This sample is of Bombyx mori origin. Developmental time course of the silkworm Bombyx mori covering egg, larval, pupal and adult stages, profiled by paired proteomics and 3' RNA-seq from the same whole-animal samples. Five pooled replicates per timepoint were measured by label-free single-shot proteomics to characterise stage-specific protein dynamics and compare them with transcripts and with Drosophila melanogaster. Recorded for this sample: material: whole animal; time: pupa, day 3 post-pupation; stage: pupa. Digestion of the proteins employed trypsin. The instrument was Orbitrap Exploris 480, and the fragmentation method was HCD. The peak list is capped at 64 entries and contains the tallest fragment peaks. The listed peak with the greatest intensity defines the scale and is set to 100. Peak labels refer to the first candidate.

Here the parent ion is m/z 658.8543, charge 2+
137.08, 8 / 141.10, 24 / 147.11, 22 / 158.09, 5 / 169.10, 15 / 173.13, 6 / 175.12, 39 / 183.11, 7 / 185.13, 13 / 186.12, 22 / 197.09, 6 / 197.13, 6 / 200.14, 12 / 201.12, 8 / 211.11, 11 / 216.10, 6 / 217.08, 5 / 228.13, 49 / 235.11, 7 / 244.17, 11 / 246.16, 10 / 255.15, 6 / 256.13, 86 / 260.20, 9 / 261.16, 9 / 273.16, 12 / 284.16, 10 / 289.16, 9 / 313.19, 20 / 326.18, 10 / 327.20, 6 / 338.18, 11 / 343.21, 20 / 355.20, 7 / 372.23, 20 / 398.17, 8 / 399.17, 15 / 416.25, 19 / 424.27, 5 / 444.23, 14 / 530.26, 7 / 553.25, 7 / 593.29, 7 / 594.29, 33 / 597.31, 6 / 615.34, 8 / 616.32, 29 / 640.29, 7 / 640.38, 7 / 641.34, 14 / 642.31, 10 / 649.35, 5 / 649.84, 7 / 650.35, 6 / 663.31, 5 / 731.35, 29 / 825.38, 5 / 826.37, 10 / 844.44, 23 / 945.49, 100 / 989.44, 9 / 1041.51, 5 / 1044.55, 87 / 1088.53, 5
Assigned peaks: 945.49 (y8), 1044.55 (y9), 256.13 (b2-NH3), 175.12 (y1), 616.32 (y5), 731.35 (y6), 141.10 (internal PA-CO), 844.44 (y7), 343.21 (y3), 372.23 (b3), 169.10 (internal PA), 273.16 (b2), 326.18 (y3-NH3), 246.16 (y2), 615.34 (y10²⁺), 201.12 (internal VT), 355.20 (b3-NH3), 183.11 (internal VT-H2O), 255.15 (b2-H2O), 173.13 (internal VT-CO), 158.09 (y1-NH3)
Candidate peptides:
1. SK[Carbamidomethyl]VTLDC[Carbamidomethyl]IPAR (70%)
2. [Carbamidomethyl]-SKVTLDC[Carbamidomethyl]IPAR (20%)
These differ only in where the modification sits.
Protein match: Transferrin (692564, O97158)